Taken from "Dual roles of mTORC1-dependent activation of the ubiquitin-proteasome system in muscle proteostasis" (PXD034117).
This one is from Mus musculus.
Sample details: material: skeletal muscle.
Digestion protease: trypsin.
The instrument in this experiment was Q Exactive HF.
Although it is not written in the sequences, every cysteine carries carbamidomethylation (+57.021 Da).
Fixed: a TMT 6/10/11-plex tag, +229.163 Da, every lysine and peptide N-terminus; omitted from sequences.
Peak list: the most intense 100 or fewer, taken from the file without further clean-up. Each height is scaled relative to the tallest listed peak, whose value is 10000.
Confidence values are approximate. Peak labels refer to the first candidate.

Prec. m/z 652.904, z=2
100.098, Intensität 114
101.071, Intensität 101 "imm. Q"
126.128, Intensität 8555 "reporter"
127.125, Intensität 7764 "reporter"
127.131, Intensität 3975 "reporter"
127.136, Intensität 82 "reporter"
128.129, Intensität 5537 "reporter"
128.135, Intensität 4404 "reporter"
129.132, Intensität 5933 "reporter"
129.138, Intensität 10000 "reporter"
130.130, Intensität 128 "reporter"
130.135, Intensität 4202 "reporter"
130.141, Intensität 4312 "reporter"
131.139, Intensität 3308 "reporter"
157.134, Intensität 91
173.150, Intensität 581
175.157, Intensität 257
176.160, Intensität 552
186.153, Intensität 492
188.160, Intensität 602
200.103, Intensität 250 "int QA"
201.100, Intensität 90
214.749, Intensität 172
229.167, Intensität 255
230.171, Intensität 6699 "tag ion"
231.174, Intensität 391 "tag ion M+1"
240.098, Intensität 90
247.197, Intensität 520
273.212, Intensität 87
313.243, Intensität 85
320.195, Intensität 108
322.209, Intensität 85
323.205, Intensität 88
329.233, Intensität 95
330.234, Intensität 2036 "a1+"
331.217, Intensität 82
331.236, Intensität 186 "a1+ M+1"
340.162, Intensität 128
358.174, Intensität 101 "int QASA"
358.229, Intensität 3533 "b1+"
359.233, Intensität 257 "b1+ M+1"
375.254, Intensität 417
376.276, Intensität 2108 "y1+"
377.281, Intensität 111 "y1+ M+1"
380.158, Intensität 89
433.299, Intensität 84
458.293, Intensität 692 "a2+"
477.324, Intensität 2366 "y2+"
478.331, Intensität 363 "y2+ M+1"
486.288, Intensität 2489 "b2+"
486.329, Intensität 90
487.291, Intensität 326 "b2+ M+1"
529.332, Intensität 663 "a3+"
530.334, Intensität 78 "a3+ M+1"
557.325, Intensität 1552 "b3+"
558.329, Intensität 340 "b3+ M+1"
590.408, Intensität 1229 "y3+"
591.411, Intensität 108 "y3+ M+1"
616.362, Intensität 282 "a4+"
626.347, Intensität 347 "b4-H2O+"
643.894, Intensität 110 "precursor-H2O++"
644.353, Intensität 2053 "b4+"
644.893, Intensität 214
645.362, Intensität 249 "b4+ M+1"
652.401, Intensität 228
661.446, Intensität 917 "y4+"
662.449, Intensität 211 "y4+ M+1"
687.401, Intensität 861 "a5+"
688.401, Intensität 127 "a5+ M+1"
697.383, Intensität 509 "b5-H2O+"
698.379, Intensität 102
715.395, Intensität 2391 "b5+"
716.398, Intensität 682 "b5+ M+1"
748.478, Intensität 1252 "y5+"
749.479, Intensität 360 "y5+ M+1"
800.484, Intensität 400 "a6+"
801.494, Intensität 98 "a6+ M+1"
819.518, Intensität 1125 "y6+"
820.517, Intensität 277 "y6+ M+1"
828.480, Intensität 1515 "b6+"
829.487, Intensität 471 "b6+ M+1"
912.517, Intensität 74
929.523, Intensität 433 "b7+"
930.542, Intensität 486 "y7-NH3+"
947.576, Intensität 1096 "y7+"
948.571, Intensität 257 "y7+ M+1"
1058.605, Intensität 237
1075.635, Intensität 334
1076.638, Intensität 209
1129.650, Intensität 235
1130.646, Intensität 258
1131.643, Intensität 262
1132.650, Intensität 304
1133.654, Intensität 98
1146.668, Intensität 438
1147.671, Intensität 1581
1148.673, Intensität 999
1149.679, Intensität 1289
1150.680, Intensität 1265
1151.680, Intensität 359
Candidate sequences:
  QQASAITK (prob. 99%)
Modifications: only the fixed ones
Molecular formula: C51[13C]8H103N13[15N]2O17
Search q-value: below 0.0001